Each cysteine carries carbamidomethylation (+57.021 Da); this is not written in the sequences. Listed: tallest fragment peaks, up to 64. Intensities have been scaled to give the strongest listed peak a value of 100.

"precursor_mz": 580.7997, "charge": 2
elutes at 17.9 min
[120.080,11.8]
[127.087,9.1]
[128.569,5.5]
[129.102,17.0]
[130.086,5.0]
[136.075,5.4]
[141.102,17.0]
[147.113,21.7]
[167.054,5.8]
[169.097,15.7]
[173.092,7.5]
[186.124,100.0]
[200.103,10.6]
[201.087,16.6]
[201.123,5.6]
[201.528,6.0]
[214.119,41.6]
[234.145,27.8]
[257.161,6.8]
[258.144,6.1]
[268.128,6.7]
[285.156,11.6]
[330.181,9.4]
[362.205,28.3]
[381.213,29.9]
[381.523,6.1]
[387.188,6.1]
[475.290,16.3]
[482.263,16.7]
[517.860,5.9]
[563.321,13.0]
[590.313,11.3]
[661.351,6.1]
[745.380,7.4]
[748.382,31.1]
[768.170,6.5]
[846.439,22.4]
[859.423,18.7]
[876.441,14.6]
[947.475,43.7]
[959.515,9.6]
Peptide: NVAQSADISQK
Match probability: 0.99
Alternatives: none
Chemical formula: C47H81N15O19 | Calculated mass: 1159.5833 Da | Precursor mass error: +1.3 ppm | Intensity explained: 62% | Cleavages seen: 8 of 10 | Precursor neutral mass: 1159.585 Da | Stretches of unproven order: N1-V2, S9-Q10
Ion assignments: 129.102 y1-H2O | 130.086 y1-NH3 | 147.113 y1 | 186.124 a2 | 200.103 internal-AQ | 201.123 internal-IS | 214.119 b2 | 257.161 a3 | 258.144 y2-NH3 | 268.128 b3-NH3 | 285.156 b3 | 362.205 y3 | 387.188 internal-SADI | 475.290 y4 | 590.313 y5 | 661.351 y6 | 748.382 y7 | 859.423 y8-NH3 | 876.441 y8 | 947.475 y9

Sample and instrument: Protein digestion was performed with trypsin. Instrument: Q Exactive HF (fragmentation by HCD).